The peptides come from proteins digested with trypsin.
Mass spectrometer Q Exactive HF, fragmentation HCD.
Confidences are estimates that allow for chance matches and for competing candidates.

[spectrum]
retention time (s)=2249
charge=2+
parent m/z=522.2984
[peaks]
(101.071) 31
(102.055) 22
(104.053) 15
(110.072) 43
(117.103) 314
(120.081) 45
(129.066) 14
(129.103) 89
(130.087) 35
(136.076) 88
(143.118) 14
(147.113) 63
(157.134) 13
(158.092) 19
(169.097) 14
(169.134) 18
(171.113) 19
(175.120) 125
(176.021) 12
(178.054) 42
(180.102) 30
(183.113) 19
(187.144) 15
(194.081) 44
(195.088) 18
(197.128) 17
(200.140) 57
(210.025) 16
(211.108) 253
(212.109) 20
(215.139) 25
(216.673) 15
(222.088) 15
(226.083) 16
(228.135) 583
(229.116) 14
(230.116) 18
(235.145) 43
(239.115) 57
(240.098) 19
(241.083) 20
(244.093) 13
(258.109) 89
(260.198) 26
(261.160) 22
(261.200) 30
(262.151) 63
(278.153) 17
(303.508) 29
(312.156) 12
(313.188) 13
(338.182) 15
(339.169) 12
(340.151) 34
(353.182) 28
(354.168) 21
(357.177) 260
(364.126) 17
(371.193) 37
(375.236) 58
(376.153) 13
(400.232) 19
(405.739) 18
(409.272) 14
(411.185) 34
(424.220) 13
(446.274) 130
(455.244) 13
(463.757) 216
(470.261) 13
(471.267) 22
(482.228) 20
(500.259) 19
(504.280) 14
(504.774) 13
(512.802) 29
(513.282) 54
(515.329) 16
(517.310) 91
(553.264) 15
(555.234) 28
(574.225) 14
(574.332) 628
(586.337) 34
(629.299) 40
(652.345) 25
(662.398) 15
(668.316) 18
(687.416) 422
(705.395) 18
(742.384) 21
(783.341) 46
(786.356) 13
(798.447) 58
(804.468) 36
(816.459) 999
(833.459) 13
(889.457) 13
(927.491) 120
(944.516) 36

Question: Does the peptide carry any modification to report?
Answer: Nope.

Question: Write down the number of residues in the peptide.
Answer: Residues: 10.

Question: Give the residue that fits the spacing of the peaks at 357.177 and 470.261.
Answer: Observed 113.084, residue mass 113.084, matched to leucine or isoleucine (L/I).

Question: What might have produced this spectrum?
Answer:
  VQELGAAISR: 0.99

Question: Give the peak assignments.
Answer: 101.071 (immonium Q) | 102.055 (immonium E) | 129.066 (GA internal) | 143.118 (LG-CO internal) | 158.092 (y1-NH3) | 171.113 (LG internal) | 175.120 (y1) | 200.140 (a2) | 211.108 (b2-NH3) | 212.109 (b2-NH3 iso1) | 228.135 (b2) | 230.116 (QE-CO internal) | 240.098 (QE-H2O internal) | 258.109 (QE internal) | 262.151 (y2) | 313.188 (LGAA internal) | 339.169 (b3-H2O) | 340.151 (b3-NH3) | 353.182 (QEL-H2O internal) | 357.177 (b3) | 371.193 (QEL internal) | 375.236 (y3) | 446.274 (y4) | 463.757 (y9-H2O 2+) | 470.261 (b4) | 517.310 (y5) | 574.332 (y6) | 687.416 (y7) | 798.447 (y8-H2O) | 816.459 (y8) | 927.491 (y9-NH3) | 944.516 (y9)
Likely co-fragmented peptide: VYENGDFIETSHR/3 at m/z 522.91, with 500.259 (y4) | 629.299 (y5) | 742.384 (y6) | 889.457 (y7)